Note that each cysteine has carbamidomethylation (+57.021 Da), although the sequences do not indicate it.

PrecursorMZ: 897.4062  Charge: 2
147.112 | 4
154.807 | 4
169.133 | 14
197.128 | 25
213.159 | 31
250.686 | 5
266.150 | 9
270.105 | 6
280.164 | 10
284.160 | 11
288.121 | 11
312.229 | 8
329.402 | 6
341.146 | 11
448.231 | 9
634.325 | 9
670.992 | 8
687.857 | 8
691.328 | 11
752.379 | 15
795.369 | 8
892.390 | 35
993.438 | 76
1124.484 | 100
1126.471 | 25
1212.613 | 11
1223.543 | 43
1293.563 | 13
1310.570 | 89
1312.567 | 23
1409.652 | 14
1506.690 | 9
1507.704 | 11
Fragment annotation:
448.23,y3
691.33,y5
892.39,y7
993.44,y8
1124.48,y9
1223.54,y10
1310.57,y11
1409.65,y12
1506.69,y13
288.12,b3
1293.56,y11-NH3
795.37,y14-H2O++
270.11,b3-H2O
169.13,int(PV-CO)
197.13,int(PV)
266.15,int(PVS-H2O)
284.16,int(PVS)
1507.70,y13 13C
Peptide candidates: {"ADTPVSVMTSNNESWR": "99%"}
Mods: none
Formula: C74H116N22O28S
Bonds covered: 9 of 15
Precursor neutral mass: 1792.798 Da
Residues the ladder does not order: A1-T3, S10-N11, N12-E13, S14-R16

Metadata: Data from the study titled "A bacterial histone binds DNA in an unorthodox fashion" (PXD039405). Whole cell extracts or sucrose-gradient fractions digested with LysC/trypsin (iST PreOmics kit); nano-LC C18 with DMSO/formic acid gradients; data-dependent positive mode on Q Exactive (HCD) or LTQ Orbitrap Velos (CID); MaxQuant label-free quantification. Sample conditions: organism: Bdellovibrio bacteriovorus; material: cells; extract: whole cell extract; method: Q Exactive, HCD, 120 min gradient. Proteolytic enzyme: trypsin. The experiment used HCD for fragmentation.